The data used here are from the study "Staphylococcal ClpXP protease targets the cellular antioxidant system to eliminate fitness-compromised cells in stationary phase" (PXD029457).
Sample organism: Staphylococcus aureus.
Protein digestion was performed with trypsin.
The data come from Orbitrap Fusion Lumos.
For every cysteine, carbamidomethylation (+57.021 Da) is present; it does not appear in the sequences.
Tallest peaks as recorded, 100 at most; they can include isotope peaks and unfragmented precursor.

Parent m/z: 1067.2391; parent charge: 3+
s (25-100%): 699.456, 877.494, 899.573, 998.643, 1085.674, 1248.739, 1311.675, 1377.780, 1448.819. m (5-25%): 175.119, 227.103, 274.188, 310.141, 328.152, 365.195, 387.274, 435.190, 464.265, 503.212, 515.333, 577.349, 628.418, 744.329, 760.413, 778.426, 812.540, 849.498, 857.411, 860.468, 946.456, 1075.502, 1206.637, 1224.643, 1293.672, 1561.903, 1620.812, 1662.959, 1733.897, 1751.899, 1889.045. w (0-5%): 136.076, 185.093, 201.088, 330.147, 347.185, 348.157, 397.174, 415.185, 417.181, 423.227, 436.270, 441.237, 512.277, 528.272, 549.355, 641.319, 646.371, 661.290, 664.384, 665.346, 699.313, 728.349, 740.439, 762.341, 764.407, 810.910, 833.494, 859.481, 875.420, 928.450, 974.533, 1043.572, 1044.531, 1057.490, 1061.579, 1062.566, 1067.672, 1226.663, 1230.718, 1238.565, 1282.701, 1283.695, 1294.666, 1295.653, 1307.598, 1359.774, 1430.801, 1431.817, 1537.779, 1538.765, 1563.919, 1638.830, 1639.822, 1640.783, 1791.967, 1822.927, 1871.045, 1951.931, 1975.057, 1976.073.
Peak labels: b8 877.494, y13 1448.819, y8 899.573, y11 1248.739, y10 1085.674, b12 1311.675, y12 1377.780, y9 998.643, y6 699.456, y7 812.540, y17 1889.045, b7 778.426, y5 628.418, b11 1224.643, internal PET-H2O 310.141, b5 577.349, b4 464.265, b12-H2O 1293.672, y4 515.333, a8 849.498, y14 1561.903, b8-NH3 860.468, y1 175.119, b16-H2O 1733.897, b3 365.195, b7-H2O 760.413, internal PET 328.152, b11-H2O 1206.637, b15-H2O 1620.812, y3 387.274, internal PSYS 435.190, y15 1662.959, y2 274.188, b16 1751.899, internal PE 227.103, y12-H2O 1359.774, b10 1061.579, immonium Y 136.076, b8-H2O 859.481, internal PETIAE 641.319, b6 664.384, internal PSYSPE 661.290, b6-H2O 646.371, b15 1638.830, b14 1537.779, y11-H2O 1230.718, internal PS 185.093, a5 549.355, internal PETIA 512.277, b12-H2O M+1 1294.666, b15 M+1 1639.822, internal PETI 441.237, y13-H2O 1430.801, y17-H2O 1871.045, b10-H2O 1043.572, internal PSY-H2O 330.147, b15-H2O^2 810.910, b3-H2O 347.185, a4 436.270, internal SPET 415.185, internal AE 201.088, internal PSY 348.157
First choice: HNIVISNVPSYSPETIAEYSVSIALQLVR
Confidence: 99%
Elemental formula: C144H231N37O45
Calculated mass: 3198.6925 Da
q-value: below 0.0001
Neutral mass: 3198.695 Da